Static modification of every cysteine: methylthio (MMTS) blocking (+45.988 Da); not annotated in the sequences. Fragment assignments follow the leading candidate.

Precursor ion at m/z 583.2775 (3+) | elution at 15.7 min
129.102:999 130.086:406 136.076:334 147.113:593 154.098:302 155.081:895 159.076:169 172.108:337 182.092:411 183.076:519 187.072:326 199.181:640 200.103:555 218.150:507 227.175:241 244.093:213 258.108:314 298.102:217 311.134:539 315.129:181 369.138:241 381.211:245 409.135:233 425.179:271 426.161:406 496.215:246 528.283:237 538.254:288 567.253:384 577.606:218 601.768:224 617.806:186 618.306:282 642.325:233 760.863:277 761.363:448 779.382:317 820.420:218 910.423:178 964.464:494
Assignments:
- 129.10: y1-H2O
- 130.09: y1-NH3
- 136.08: imm Y
- 147.11: y1
- 159.08: internal-DA-CO
- 172.11: a2
- 182.09: b2-H2O
- 183.08: b2-NH3
- 187.07: internal-DA
- 200.10: b2
- 218.15: y2
- 244.09: internal-QD
- 258.11: internal-DAA
- 311.13: b3-NH3
- 315.13: internal-AQD
- 381.21: y3
- 425.18: b4-H2O
- 426.16: b4-NH3
- 496.22: b5-H2O
- 528.28: y4
- 538.25: y9-NH3^2
- 567.25: b6-H2O
- 577.61: prec-NH3^3
- 601.77: b12-H2O^2
- 617.81: y11^2
- 618.31: y11^2+i
- 642.33: y5
- 779.38: y6
- 964.46: y8
Sequence: QAQDAAAQGQHNFYAK - almost certain
PTMs: none | Monoisotopic mass: 1746.8074 Da | Error: +1.9 ppm | Explained intensity: 73% | Bonds covered: 9 of 15 | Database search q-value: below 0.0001 | Protein: Allergen Cr-PI (LOC103514781, A0A1S4EI64) | Protein positions: 178-193 | Taxon: Diaphorina citri | Precursor neutral mass: 1746.811 Da

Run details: Sample organism: Diaphorina citri. The study compares protein profiles of blue and non-blue (gray and yellow) color morphs of the Asian citrus psyllid, which differ in flight capacity and in how efficiently they transmit the Huanglongbing-associated bacterium. It also asks how infection with that bacterium changes the abundance of immunity-related proteins in each morph. Proteolysis was carried out with trypsin. The data come from Q Exactive.